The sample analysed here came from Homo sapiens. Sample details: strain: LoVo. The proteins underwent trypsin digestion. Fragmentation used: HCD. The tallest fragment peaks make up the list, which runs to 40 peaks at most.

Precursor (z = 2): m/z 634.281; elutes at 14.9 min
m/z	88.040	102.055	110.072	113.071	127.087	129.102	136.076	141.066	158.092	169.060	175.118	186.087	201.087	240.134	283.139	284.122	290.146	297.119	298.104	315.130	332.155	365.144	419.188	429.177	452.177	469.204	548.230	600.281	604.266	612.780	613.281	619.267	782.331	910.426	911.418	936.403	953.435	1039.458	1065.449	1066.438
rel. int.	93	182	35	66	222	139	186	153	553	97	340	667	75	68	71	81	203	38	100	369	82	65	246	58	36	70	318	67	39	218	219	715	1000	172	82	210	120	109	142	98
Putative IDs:
#1 NAEK(carb)YAEEDR (0.75)
#2 (carb)-NAEKYAEEDR (0.25)
Protein: Stress-70 protein, mitochondrial (HSPA9, P38646) | Protein's organism: Homo sapiens | Neutral mass: 1266.547 Da
Marked peaks (top candidate):
782.331	y6
619.267	y5
186.087	b2
158.092	a2
315.130	b3
175.118	y1
548.230	y4
419.188	y3
936.403	y7-NH3
290.146	y2
136.076	immonium Y
102.055	immonium E
1065.449	y8-NH3
953.435	y7
298.104	b3-NH3
169.060	b2-NH3
88.040	immonium D
201.087	int AE
469.204	b4-NH3
297.119	b3-H2O